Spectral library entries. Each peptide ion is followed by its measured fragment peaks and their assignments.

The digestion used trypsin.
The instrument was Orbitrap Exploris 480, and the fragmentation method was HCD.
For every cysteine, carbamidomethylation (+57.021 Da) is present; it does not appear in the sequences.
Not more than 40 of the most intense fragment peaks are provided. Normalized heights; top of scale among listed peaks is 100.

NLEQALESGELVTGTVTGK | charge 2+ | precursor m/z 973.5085
```
120.080 -> 36,
129.101 -> 41 (y1-H2O),
136.075 -> 46,
147.112 -> 19 (y1),
173.127 -> 15 (int. VT-CO),
200.102 -> 15 (int. QA),
200.138 -> 86 (a2),
201.122 -> 26 (int. VT),
204.133 -> 24 (y2),
228.132 -> 100 (b2),
240.096 -> 21 (int. EQ-H2O),
243.132 -> 16 (int. LE),
258.107 -> 29 (int. EQ),
272.158 -> 28,
305.179 -> 43 (y3),
311.127 -> 34,
329.141 -> 16 (int. EQA),
357.174 -> 54 (b3),
404.247 -> 20 (y4),
442.226 -> 15 (int. LEQA),
485.231 -> 18 (b4),
539.241 -> 24 (b5-NH3),
556.267 -> 56 (b5),
562.315 -> 44 (y6),
663.362 -> 84 (y7),
669.351 -> 17 (b6),
762.428 -> 31 (y8),
875.515 -> 27 (y9),
913.454 -> 81,
1060.521 -> 35,
1061.564 -> 70,
1148.605 -> 91 (y12),
1259.637 -> 24 (y13-H2O),
1277.647 -> 90 (y13),
1320.678 -> 20,
1390.735 -> 61 (y14),
1461.769 -> 45 (y15),
1572.788 -> 15 (y16-NH3),
1589.816 -> 19 (y16),
1603.824 -> 15
```
Reliability: high, 99%